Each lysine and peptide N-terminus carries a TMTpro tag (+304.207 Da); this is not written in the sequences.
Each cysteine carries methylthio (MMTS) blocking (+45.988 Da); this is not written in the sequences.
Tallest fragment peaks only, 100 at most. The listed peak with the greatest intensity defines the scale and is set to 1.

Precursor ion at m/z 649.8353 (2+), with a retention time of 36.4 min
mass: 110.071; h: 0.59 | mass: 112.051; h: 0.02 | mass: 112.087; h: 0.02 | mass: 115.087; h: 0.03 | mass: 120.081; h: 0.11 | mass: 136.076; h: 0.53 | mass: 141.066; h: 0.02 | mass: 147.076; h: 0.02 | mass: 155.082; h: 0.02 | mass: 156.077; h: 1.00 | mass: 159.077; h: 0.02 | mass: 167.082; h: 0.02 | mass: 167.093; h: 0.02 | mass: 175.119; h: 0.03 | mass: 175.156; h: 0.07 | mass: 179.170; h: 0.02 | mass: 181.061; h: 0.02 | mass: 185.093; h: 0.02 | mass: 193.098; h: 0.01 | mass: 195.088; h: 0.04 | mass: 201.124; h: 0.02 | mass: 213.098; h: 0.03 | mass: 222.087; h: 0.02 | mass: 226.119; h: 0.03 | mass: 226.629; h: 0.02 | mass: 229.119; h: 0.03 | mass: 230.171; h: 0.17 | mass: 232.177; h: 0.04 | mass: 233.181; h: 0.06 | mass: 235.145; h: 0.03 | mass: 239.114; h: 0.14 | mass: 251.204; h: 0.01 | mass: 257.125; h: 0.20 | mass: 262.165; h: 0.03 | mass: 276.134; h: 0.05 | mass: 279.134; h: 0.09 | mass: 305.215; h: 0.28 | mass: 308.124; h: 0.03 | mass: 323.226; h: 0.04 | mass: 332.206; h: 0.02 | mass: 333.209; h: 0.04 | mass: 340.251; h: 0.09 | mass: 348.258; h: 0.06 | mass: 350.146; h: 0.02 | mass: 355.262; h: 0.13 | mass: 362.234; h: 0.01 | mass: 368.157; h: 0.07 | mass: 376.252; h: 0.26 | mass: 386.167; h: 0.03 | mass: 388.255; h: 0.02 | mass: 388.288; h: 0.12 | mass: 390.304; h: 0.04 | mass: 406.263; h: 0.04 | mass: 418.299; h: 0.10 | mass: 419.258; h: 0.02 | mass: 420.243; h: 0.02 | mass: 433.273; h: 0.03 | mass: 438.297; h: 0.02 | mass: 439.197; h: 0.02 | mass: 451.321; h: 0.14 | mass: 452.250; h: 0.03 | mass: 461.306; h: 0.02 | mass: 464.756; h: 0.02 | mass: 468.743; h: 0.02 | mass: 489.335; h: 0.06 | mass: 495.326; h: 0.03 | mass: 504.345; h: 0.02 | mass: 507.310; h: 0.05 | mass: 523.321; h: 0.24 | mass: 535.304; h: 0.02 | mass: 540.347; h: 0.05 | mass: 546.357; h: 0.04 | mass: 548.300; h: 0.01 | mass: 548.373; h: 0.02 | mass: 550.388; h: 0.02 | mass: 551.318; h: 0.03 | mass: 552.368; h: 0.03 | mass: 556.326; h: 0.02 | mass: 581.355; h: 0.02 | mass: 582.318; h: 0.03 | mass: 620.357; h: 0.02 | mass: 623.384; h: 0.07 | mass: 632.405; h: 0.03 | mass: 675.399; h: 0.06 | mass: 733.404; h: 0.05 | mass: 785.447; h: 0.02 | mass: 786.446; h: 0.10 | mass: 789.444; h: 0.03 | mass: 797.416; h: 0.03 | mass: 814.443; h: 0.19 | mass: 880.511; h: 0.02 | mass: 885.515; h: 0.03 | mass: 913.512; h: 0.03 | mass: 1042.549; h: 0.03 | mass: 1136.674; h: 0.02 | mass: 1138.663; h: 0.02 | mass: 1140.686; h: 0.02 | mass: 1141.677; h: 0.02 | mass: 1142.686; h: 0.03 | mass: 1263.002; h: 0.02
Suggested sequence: AFQYVETH [very strong]
PTMs: only the fixed ones; Chemical formula: C54[13C]7H88N12[15N]2O17; Precursor error: -5.2 ppm; Bond coverage: 6 of 7; Organism: Homo sapiens; Measured neutral mass: 1297.656 Da; Peptide ends: one end was not made by the enzyme; Stretches of unproven order: Q3-Y4
Explained peaks: 156.077 = y1, 257.125 = y2, 386.167 = y3, 376.252 = b1, 523.321 = b2, 814.443 = b4, 913.512 = b5, 1042.549 = b6, 239.114 = y2-H2O, 368.157 = y3-H2O, 797.416 = b4-NH3, 348.258 = a1, 495.326 = a2, 623.384 = a3, 786.446 = a4, 885.515 = a5, 201.124 = int VE-CO, 229.119 = int VE, 276.134 = int FQ, 439.197 = int FQY, 110.071 = immonium H, 120.081 = immonium F, 136.076 = immonium Y, 305.215 = whole tag

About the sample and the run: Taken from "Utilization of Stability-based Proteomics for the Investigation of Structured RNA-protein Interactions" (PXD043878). Taxonomy: Homo sapiens. The proteins were cleaved with trypsin. Mass spectrometer: Orbitrap Exploris 480. Fragmentation method: HCD.